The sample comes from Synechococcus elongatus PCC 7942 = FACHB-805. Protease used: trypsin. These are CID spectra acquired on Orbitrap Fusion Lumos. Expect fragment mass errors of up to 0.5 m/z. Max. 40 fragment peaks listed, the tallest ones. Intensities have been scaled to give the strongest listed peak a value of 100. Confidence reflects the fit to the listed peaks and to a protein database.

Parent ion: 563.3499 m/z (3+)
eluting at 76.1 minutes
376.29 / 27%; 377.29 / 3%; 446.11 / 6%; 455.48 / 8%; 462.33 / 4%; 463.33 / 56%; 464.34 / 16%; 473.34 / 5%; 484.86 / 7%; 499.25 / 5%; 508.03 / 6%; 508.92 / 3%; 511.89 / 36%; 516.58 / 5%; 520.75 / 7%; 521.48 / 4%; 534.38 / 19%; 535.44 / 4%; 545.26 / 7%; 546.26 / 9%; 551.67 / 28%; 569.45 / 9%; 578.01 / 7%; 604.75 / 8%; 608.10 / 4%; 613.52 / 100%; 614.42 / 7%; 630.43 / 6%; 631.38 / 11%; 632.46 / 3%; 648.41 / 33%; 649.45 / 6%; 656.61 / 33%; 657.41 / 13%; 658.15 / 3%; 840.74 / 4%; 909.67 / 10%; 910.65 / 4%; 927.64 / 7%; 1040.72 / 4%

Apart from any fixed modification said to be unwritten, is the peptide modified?
Yes, the peptide has a TMT 6/10/11-plex tag on the N-terminus and a TMT 6/10/11-plex tag on K12.

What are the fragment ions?
376.29	y1
463.33	y2
534.38	y3
648.41	y4
569.45	b3
927.64	b7
1040.72	b8
578.01	b9++
613.52	b10++
630.43	y4-H2O
631.38	y4-NH3
909.67	b7-H2O
455.48	b7-H2O++
511.89	b8-H2O++
656.61	b4 or b11++
377.29	y1 isotope
535.44	y3 isotope
632.46	y4-NH3 isotope
649.45	y4 isotope
910.65	b7-H2O isotope

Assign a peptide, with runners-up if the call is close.
(tmt)-ILLSPSSLNASK(tmt)
Match confidence: 99%

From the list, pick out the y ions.
y1, y2, y3 and y4.

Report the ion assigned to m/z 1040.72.
The signal at m/z 1040.72 corresponds to b8, namely the first 8 residues (ILLSPSSL), charge 1+.